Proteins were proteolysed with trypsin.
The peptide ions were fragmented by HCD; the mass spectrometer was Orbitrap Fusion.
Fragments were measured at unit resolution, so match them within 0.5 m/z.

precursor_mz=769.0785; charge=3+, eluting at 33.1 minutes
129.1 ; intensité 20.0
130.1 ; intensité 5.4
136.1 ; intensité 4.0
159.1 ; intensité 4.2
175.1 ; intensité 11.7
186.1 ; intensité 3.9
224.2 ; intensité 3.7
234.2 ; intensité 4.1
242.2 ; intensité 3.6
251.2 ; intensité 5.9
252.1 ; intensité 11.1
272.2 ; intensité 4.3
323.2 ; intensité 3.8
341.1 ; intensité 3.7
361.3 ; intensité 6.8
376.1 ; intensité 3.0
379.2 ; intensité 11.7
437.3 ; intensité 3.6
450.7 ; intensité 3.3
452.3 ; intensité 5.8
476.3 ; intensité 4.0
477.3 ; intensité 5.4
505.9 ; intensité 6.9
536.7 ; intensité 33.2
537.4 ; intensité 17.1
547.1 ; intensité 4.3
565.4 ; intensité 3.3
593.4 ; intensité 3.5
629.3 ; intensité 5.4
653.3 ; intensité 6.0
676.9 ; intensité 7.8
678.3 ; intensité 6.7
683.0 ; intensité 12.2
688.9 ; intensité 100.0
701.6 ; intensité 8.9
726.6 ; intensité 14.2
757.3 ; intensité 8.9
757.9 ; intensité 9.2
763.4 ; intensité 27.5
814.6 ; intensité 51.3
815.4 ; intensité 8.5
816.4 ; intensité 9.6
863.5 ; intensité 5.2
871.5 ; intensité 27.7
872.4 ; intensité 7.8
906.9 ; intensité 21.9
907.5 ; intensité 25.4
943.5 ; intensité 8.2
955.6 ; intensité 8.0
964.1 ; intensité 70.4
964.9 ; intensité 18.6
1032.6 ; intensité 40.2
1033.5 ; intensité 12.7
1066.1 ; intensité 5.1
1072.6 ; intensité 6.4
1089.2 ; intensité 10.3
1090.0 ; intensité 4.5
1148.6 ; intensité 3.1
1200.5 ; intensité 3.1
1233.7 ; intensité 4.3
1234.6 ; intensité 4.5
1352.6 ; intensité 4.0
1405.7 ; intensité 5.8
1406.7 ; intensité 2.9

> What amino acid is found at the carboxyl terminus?
Arginine, written R.

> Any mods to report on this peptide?
Negative.

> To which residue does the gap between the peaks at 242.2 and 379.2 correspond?
The gap amounts to 137.0; the matching residue is histidine (H) at residue mass 137.1.

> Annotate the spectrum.
* 175.1 = y1
* 224.2 = b2-H2O
* 242.2 = b2
* 361.3 = b3-H2O
* 379.2 = b3
* 476.3 = b4-NH3
* 536.7 = y9++
* 629.3 = y5-NH3
* 678.3 = b6
* 688.9 = y18+++
* 701.6 = y12++
* 726.6 = y19+++
* 763.4 = prec-H2O+++
* 814.6 = y14++
* 871.5 = y15++
* 906.9 = y16++
* 964.1 = y17++
* 1032.6 = y18++
* 1066.1 = b19++
* 1072.6 = y9
* 1089.2 = y19++
* 1233.7 = b11

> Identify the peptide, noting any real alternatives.
KIHNANPELTDGQIQAMLRR, 99%

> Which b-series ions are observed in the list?
b2, b3, b6, b11 and b19.